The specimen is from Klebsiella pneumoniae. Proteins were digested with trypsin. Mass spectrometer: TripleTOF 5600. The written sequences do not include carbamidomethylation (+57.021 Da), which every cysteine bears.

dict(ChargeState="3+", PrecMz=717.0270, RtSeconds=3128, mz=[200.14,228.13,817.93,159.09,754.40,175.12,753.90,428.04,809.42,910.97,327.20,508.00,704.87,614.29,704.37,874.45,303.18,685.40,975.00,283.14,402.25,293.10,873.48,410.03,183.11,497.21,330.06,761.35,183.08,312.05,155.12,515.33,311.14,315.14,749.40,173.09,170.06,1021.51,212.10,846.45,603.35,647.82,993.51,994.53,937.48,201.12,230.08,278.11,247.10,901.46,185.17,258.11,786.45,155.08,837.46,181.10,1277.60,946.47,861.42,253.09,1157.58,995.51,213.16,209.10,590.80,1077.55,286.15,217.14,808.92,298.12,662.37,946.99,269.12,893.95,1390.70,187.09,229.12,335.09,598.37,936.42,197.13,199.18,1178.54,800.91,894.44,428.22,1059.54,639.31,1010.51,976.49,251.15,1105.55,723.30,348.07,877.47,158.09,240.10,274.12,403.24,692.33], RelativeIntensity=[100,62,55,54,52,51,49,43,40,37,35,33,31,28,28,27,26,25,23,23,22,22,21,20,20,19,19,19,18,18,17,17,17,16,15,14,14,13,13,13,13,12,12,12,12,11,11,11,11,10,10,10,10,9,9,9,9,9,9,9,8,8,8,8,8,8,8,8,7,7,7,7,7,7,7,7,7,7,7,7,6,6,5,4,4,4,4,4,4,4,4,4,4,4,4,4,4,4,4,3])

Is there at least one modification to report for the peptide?
No, nothing to report.

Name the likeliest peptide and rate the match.
EAGAWQVINYREESIVER (0.99)

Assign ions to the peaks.
158.09 y1-NH3, 159.09 Imm-W, 173.09 a2, 175.12 y1, 183.08 b2-H2O, 240.10 b3-H2O, 258.11 b3, 286.15 y2-H2O, 311.14 b4-H2O, 315.14 internal GAW, 327.20 internal VIN, 497.21 b5-H2O, 590.80 y9++, 603.35 y5, 639.31 y10-NH3++, 647.82 y10++, 704.37 y11++, 704.87 y11++ M+1, 753.90 y12++, 754.40 y12++ M+1, 808.92 y13-H2O++, 809.42 y13-NH3++, 817.93 y13++, 910.97 y14++, 937.48 y15-H2O++, 975.00 y16++, 1010.51 y17++, 1390.70 y11-NH3

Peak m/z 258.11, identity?
m/z 258.11 is due to b3, that is, the first 3 residues (EAG), charge 1+.

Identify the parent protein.
NADPH:quinone reductase (FXN67_20930, A0A485WNV2), residues 183 to 200; the same sequence is also encoded elsewhere (other genes: 7).

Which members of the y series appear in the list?
y1, y5, y9, y10, y11, y12, y13, y14, y16 and y17.